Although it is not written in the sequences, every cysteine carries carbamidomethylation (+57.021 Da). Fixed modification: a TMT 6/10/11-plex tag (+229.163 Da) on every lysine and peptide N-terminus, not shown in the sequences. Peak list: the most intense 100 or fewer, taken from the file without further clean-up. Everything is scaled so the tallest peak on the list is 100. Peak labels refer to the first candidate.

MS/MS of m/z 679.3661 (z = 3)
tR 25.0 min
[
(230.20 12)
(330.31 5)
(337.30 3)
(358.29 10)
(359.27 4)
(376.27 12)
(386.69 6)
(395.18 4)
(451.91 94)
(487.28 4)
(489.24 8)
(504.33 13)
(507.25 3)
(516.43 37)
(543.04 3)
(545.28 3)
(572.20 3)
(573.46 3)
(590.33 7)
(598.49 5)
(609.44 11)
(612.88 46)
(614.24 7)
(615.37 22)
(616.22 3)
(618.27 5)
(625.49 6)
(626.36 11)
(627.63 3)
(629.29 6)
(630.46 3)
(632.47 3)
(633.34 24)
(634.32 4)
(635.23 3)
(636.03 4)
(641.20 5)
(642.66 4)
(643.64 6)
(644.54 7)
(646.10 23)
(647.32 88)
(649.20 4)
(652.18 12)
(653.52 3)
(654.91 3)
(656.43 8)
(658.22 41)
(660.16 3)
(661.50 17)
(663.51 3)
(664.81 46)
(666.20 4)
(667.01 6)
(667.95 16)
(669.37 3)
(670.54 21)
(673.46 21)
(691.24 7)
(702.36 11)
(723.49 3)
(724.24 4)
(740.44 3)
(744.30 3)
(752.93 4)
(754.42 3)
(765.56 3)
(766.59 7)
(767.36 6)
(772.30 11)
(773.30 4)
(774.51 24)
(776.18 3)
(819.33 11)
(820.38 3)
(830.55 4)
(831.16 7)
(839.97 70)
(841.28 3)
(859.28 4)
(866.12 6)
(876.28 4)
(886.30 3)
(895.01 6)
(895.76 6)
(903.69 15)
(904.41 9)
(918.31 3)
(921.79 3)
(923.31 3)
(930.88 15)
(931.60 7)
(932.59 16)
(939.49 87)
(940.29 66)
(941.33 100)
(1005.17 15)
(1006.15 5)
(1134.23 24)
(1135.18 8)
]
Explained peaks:
- 451.91: y5++
- 839.97: y12++
- 516.43: y6++
- 774.51: y11++
- 633.34: y3
- 1134.23: b8
- 615.37: b9-H2O++ or y3-H2O
- 1005.17: b7
- 504.33: y2
- 376.27: y1
- 702.36: b10++
- 609.44: y8++
- 772.30: y4-NH3
- 819.33: b5
- 358.29: b1 or y1-H2O
- 1135.18: b8 iso1
- 489.24: b2
- 590.33: b3
- 691.24: b4
- 1006.15: b7 iso1
- 773.30: y4-NH3 iso1
- 876.28: b6
- 634.32: y3 iso1
- 820.38: b5 iso1
Proposed sequence: QMTTQGEELREQK
Reliability: 0.99
Alternative assignments: none in contention
Modifications: only the fixed ones | Elemental formula: C79[13C]8H148N22[15N]2O29S | Precursor mass error: -0.4 ppm | Share of listed intensity explained: 33% | Bonds covered: 11 of 12 | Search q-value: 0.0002 | From protein: Golgin subfamily A member 4 (GOLGA4, Q13439) | Residues: 393-405 | Order taken from the database: L9-R10

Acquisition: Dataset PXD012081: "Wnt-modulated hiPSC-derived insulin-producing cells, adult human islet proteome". The origin of the sample is Homo sapiens. Sample conditions: run type: fraction series; material: hiPSC-derived pancreatic endocrine cells and adult pancreatic islets (mixed in TMT pool); extract: basic pH reversed-phase peptide fraction. Peptides were produced with trypsin as the protease. How were the spectra acquired? On Orbitrap Fusion, using CID. Fragment m/z values are accurate only to about 0.5.